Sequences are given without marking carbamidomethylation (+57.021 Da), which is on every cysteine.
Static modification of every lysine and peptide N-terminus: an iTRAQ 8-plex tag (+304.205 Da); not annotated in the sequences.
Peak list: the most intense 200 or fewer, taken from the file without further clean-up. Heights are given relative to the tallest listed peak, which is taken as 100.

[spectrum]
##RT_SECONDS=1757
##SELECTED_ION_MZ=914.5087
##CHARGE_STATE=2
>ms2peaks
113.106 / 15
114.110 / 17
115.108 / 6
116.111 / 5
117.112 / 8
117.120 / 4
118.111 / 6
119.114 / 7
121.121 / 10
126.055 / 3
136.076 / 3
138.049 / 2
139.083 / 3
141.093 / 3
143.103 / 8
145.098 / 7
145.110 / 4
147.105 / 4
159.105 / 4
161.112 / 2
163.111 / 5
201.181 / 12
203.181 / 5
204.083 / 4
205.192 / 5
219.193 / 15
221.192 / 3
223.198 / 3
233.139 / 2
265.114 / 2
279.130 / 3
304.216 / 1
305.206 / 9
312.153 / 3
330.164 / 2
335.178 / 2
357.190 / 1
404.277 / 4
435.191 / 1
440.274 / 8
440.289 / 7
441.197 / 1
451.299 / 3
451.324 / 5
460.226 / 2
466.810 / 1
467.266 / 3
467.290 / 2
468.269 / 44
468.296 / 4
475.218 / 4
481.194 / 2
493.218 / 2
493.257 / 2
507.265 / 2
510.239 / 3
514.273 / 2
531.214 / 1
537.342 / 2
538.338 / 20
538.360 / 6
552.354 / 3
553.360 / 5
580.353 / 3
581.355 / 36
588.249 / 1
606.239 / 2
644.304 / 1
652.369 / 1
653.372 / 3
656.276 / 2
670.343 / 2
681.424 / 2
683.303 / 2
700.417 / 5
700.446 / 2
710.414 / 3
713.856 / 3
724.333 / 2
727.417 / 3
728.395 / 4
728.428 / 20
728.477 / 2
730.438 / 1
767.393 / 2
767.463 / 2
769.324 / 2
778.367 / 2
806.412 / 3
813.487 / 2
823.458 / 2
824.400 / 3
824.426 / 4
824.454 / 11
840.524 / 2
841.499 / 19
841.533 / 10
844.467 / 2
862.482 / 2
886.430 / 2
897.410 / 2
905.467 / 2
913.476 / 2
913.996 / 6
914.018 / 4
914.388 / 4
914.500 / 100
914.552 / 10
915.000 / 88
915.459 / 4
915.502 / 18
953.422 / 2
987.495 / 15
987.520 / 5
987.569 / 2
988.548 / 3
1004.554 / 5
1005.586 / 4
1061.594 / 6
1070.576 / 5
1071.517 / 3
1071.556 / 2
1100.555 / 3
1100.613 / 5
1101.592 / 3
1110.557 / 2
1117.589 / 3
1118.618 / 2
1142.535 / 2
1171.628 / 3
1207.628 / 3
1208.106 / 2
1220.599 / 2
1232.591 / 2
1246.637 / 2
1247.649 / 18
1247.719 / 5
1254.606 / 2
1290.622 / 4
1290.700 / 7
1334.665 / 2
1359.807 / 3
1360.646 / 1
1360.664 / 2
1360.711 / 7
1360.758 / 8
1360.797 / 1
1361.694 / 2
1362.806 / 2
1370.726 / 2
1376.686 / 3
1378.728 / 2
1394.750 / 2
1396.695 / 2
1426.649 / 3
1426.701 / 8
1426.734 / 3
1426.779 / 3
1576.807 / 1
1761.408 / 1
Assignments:
451.324  y1
538.360  y2
653.372  y3
824.454  y6
987.495  y7
1247.649  y9
1360.758  y10
468.269  b1
581.355  b2
728.428  b3
841.499  b4
1004.554  b5
1061.594  b6
1118.618  b7
806.412  y6-H2O
710.414  b3-H2O
1100.613  b7-H2O
440.274  a1
553.360  a2
700.446  a3
914.500  precursor^2+
136.076  immonium Y
113.106  tag reporter
114.110  tag reporter
115.108  tag reporter
116.111  tag reporter
117.112  tag reporter
117.120  tag reporter
118.111  tag reporter
119.114  tag reporter
121.121  tag reporter
915.000  precursor^2+ iso1
915.502  precursor^2+ iso2
Rank 1: YIFIYGGGDSK (99%)
Mods: only the fixed ones
Chemical formula: C72[13C]14H130N18[15N]2O23
Monoisotopic mass: 1827.0028 Da
Precursor error: +0.0 ppm
Explained intensity: 55%
Cleavages seen: 10 of 10
Observed mass: 1827.003 Da
Residues whose order the peaks leave open: none

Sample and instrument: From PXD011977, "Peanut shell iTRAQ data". Sample from Arachis hypogaea. Sample details: run type: fraction series; material: shell; extract: high-pH reversed-phase peptide fraction; itraq channels: mixed treatment conditions. Proteins were cut into peptides with trypsin. Run on TripleTOF 5600.